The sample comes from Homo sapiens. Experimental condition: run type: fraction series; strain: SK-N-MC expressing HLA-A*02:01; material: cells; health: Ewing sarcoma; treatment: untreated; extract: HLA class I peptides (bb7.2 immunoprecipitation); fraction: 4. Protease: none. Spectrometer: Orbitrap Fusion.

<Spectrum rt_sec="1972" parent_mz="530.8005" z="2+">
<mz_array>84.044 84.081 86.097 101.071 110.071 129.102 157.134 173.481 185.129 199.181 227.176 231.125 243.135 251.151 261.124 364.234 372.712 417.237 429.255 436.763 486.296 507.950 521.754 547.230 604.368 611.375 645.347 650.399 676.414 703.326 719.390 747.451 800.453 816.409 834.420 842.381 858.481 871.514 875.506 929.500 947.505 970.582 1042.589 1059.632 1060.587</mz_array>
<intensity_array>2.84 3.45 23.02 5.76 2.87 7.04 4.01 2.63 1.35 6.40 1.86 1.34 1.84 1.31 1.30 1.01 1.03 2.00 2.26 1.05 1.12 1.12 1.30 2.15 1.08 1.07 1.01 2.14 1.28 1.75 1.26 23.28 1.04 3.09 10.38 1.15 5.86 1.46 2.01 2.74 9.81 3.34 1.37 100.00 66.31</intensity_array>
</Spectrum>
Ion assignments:
1060.587: prec
86.097: imm L/I
834.420: y7
947.505: y8
199.181: a2
84.081: imm K-17
816.409: y7-18
84.044: imm E-18
929.500: b8
227.176: b2
243.135: y2-18
719.390: y6
604.368: y5
800.453: b7
Possible peptides:
1. ILDDKSKEL, probability 99%
Molecular formula: C46H81N11O17
Intensity explained: 42%
Protein: DEP domain-containing protein 1B (DEPDC1B, Q8WUY9)
Location: 231-239
Species: Homo sapiens
Measured neutral mass: 1059.586 Da
Likely interfering peptide: ALQPYIKRA (2+), giving b2 185.129, y5 650.399, y6 747.451, y7 875.506, b8 970.582